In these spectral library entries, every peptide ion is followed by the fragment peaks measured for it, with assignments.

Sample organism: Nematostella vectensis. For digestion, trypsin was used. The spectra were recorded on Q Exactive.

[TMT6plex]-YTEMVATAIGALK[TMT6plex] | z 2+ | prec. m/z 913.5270
230.169[100] intact tag
754.360[57] b4
376.273[55] y1
617.415[54] y4
623.320[51] b3
853.428[47] b5
973.619[38] y8
924.464[34] b6
393.231[33] b1
1668.914[32]
902.582[27] y7
1078.538[26] b8-H2O
489.357[25] y2
730.498[25] y5
801.535[22] y6
1096.549[21] b8
1025.512[21] b7
1209.632[19] b9
365.237[17] a1
1072.687[17] y9
494.279[16] b2
1808.029[15]
176.159[15]
560.394[14] y3
1007.502[14] b7-H2O
1667.917[13]
1433.816[12] y12
1203.727[12] y10
1266.651[11] b10
825.432[11] a5
595.326[10] a3
1337.691[10] b11
726.364[9] a4
1782.014[8]
188.158[8]
1332.770[7] y11
1596.880[6]
466.285[5] a2
646.409[5]
1650.898[5]
1450.773[5] b12
136.075[5] imm Y
809.472[4]
981.482[4]
1761.928[4]
450.253[4]
1304.658[4]
458.279[4]
547.341[4]
1052.523[4]
175.118[4]
158.135[3]
229.165[3]
329.236[3]
997.518[3] a7
605.311[3] b3-H2O
440.259[3]
955.609[3] y8-H2O
896.470[3] a6
579.295[2]
725.400[2]
1718.910[2]
231.096[2] int(TE)
1068.553[2] a8
Probability: 0.99

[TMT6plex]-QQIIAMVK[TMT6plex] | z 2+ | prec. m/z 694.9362
230.169[100] intact tag
1231.736[54]
486.285[39] b2
376.274[39] y1
358.227[36] b1
599.368[32] b3
677.418[26] y4
790.499[24] y5
783.488[23] b5
712.452[22] b4
914.528[18] b6
176.159[17]
475.341[17] y2
248.180[17]
110.071[16]
330.232[15] a1
606.381[15] y3
1013.596[14] b7
551.880[14]
1031.642[13] y7
175.118[13]
903.584[13] y6
686.423[12] parent-NH3²⁺
188.159[11]
1230.744[10]
571.374[9] a3
120.080[7]
158.134[7]
458.291[7] a2
1159.706[7]
567.827[6]
159.091[5]
136.075[5]
156.076[4]
973.546[4]
673.361[4]
680.969[4]
313.243[4]
416.234[4]
577.348[4]
1214.708[3]
1014.620[3] y7-NH3
577.913[3]
100.103[3]
242.149[3] int(QI)
684.456[3] a4
301.206[3]
219.146[3]
563.301[3]
345.196[3]
315.258[3]
318.214[3]
227.102[2]
102.055[2]
229.165[2]
660.879[2]
301.243[2]
331.216[2]
886.528[2] a6
570.379[2]
662.907[2]
200.640[2]
112.087[2]
101.071[2] imm Q
Probability: 0.99

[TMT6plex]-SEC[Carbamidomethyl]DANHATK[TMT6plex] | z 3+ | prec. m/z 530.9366
499.266[100]
110.071[93] imm H
477.323[50] y2
548.359[45] y3
906.380[38] b6
721.300[34] b4
230.170[21] intact tag
998.418[17]
792.337[16] b5
376.275[15] y1
685.417[15] y4
1026.412[11] b7-NH3
345.187[11]
1043.441[10] b7
1573.765[9]
653.344[9]
878.385[8] a6
1015.445[7] a7
498.765[7]
209.103[7] int(HA)
446.244[7] b2
175.119[6]
809.363[6]
1433.669[6]
839.398[5]
853.471[5] y6-NH3
765.407[5]
328.161[5]
1059.690[4]
747.396[4]
181.108[4] int(HA-CO)
1555.755[4]
176.159[3]
667.406[3] y4-H2O
1114.474[3] b8
606.274[3] b3
248.180[3]
317.201[3] b1
861.360[3]
207.087[3]
485.754[3]
218.056[3]
523.753[3]
683.309[3]
252.109[3] int(NH)
649.315[3]
287.191[3]
235.082[3]
111.073[2] imm H 13C
278.124[2]
459.312[2] y2-H2O
306.119[2]
549.228[2] b8-NH3²⁺
188.159[2]
1415.646[2]
524.931[2] parent-H2O³⁺
315.650[2]
711.339[2]
625.348[2]
418.235[2]
323.146[2] int(ANH)
292.193[2]
764.342[2] a5
720.300[2]
Probability: 0.99

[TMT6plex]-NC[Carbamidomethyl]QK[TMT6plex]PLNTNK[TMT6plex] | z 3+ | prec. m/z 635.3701
258.164[100]
1746.964[86]
230.169[49] intact tag
873.486[31]
915.542[27] y6
989.556[26] b4
1887.067[18]
961.562[16] a4
1589.835[13]
1728.942[10]
832.427[9]
705.406[9] y4
1313.732[9] b7
1674.928[9]
376.274[8] y1
1171.697[8] a6
591.364[7] y3
176.159[6]
344.212[6] b1
1199.690[6] b6
632.300[6] b3
490.317[6] y2
1560.885[5] y9
1546.836[5]
649.326[5]
1528.820[5] b9
188.159[5]
629.364[5] parent-H2O³⁺
1587.841[4]
1272.798[4] y7
158.135[4]
831.431[4]
504.242[4] b2
758.413[3]
248.180[3]
1860.066[3]
818.488[3] y5
804.433[3]
313.242[3]
110.071[3]
643.373[3]
316.217[2] a1
1403.762[2]
1517.808[2]
1570.809[2]
1400.856[2] y8
1042.562[2]
872.982[2]
688.381[2] y4-NH3
1657.912[2]
476.247[2] a2
1796.020[2]
1115.670[2]
1156.604[2]
604.306[2] a3
229.165[2]
494.781[2]
1383.832[2] y8-NH3
480.783[2]
760.394[1]
608.864[1]
378.200[1]
864.477[1]
219.147[1]
Probability: 0.99